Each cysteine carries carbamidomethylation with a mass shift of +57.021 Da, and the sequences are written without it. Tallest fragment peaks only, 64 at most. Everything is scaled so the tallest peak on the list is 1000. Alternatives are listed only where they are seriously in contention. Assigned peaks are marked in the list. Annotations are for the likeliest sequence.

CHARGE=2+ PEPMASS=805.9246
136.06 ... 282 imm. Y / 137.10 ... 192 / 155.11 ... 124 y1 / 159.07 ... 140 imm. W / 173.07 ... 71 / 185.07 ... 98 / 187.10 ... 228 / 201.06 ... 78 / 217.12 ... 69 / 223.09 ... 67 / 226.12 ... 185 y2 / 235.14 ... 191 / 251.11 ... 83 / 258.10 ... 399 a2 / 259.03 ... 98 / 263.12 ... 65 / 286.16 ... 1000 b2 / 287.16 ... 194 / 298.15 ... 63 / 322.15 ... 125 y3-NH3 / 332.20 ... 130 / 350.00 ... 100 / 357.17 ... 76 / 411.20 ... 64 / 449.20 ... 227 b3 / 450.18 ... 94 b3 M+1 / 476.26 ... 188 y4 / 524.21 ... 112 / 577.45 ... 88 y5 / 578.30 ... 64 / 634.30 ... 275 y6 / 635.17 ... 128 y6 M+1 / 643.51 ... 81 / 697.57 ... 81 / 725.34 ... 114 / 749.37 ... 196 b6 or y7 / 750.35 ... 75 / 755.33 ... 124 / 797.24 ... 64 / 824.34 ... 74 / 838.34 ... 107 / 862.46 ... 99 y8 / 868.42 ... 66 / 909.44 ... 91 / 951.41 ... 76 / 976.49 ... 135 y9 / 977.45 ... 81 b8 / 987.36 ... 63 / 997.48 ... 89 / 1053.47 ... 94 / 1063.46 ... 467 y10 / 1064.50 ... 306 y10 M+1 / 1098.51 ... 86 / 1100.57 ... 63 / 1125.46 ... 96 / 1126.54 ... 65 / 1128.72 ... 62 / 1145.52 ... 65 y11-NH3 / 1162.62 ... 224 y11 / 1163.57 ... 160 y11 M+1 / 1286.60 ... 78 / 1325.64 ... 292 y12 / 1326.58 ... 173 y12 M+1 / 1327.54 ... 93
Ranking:
#1 VWYVSNIDGTHIAK(+8.01) [very strong]
Modified residues: a heavy SILAC label on K14
Calculated monoisotopic mass: 1609.8344 Da
Mass error: +0.2 ppm
Bond coverage: 10 of 13
From protein: Glucose-6-phosphate isomerase (GPI, P06744)
Taxon: Homo sapiens
Precursor neutral mass: 1609.835 Da

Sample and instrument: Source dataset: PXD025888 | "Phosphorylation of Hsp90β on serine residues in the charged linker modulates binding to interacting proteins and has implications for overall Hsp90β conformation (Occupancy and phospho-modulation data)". Sample source (organism): Homo sapiens. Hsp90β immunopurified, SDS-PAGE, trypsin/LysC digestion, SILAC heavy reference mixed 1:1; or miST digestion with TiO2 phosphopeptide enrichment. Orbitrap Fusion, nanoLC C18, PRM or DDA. Spectra were acquired on Orbitrap Fusion. Fragment masses are of low resolution, good to about 0.5 m/z.